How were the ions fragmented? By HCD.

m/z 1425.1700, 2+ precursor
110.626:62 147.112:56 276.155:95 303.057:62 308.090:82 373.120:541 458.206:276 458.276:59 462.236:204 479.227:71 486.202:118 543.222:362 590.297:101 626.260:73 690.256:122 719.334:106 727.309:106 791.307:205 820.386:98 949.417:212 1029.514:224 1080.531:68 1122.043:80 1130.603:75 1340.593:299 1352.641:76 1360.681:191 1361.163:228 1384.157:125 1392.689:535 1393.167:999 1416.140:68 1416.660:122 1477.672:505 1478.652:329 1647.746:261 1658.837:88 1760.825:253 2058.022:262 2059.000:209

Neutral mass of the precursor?
The expression (m/z − 1.00728) × 2 evaluates to 2848.325 Da.

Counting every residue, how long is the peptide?
A total of 24 residues.

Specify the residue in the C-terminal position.
Lysine [K].

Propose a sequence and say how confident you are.
QNM[+15.9949]IGMTPTVIAVHYLDETEQWEK
ID confidence: strong, 90%

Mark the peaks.
* 373.120 = b3-NH3
* 1477.672 = y11
* 543.222 = b5-NH3
* 1340.593 = y10
* 2058.022 = y17
* 1647.746 = y13
* 1760.825 = y14
* 1361.163 = y23^2+
* 1029.514 = y17^2+
* 949.417 = y7
* 462.236 = y3
* 1416.660 = prec-NH3^2+
* 486.202 = b4-NH3
* 719.334 = y5
* 590.297 = y4
* 820.386 = y6
* 276.155 = y2
* 1122.043 = b20-NH3^2+
* 1352.641 = y23-NH3^2+
* 147.112 = y1

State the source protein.
Complement C3 (C3, P01024), residues 1013 to 1036.

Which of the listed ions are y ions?
y1, y2, y3, y4, y5, y6, y7, y10, y11, y13, y14, y17 and y23.

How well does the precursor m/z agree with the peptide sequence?
By calculation the m/z is 1425.1779, which means an error of -5.5 ppm.